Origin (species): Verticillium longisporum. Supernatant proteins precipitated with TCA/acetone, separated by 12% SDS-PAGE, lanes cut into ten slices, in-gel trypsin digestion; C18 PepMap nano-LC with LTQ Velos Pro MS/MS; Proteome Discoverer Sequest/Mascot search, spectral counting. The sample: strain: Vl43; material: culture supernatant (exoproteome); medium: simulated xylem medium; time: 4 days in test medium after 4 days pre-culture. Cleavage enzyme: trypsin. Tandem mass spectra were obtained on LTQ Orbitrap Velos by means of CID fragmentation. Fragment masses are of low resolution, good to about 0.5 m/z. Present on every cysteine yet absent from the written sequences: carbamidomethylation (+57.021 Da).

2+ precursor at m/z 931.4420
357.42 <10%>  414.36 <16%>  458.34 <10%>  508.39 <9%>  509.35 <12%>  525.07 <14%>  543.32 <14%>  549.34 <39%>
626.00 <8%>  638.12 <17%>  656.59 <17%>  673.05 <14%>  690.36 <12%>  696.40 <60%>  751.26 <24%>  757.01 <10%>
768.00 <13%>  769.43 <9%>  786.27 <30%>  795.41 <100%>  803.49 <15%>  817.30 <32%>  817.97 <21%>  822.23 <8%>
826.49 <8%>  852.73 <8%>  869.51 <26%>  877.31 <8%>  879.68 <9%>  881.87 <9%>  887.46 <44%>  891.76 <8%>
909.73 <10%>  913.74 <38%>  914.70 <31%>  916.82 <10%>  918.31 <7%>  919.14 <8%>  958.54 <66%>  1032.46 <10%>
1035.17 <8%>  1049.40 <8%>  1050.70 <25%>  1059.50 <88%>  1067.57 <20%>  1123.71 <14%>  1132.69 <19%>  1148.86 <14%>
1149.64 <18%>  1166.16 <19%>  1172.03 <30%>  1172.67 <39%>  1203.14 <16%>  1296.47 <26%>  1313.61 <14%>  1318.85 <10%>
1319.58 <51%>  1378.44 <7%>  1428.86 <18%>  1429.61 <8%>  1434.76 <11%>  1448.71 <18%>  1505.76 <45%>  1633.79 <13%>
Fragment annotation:
- y6, 795.41
- y8, 1059.50
- y7, 958.54
- y5, 696.40
- y10, 1319.58
- y12, 1505.76
- b8-NH3, 887.46
- y9, 1172.67
- y4, 549.34
- y13++, 817.30
- b9, 1067.57
- b10-NH3, 1149.64
- y11, 1448.71
- b4, 414.36
- b7, 803.49
- b5, 543.32
- b11, 1313.61
- y13, 1633.79
- b6, 690.36
- b9-H2O, 1049.40
Leading candidate: NNQGEFLTYVFDWTK
Probability correct: 99%
PTMs: none
Elemental formula: C87H120N20O26
Intensity explained: 53%
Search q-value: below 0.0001
Neutral mass: 1860.869 Da
Residues the ladder does not order: D12-K15